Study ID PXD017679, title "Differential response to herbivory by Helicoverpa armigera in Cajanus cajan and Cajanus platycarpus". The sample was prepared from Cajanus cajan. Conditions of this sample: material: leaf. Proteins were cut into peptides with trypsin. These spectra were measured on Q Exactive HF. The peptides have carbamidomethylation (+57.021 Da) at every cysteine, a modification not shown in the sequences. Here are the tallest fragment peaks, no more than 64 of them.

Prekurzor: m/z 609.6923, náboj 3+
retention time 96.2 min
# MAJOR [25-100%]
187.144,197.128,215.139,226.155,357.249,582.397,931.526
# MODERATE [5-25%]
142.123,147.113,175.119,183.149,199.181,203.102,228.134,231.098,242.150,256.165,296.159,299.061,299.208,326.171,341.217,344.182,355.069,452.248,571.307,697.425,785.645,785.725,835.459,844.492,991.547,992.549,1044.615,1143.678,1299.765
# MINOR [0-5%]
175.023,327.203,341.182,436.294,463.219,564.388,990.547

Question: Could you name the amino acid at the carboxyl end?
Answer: Lysine, i.e. K.

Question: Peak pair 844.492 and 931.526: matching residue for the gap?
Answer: Here the gap is 87.034, a match for serine (S) with its residue mass of 87.032.

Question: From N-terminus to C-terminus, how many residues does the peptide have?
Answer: 17 residues in total.

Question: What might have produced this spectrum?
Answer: {"ITEIAGVVLSFDPKPIK": "high, 99%"}

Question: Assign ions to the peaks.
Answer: y1 147.113 | y3 357.249 | y5 582.397 | y6 697.425 | y7 844.492 | y8 931.526 | y9 1044.615 | y10 1143.678 | y12 1299.765 | b2 215.139 | b3 344.182 | b2-H2O 197.128 | b3-H2O 326.171 | a2 187.144 | internal TE-CO 203.102 | internal PK 226.155 | internal AGV 228.134 | internal TE 231.098 | internal IAG 242.150 | internal GVV 256.165 | internal AGVV 327.203 | internal DPK 341.182 | internal IAGV 341.217 | internal PKPI 436.294 | internal LSFD 463.219

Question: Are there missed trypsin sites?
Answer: The peptide contains none.

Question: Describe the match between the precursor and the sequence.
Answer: The deviation from the calculated m/z of 609.6924 is -0.1 ppm.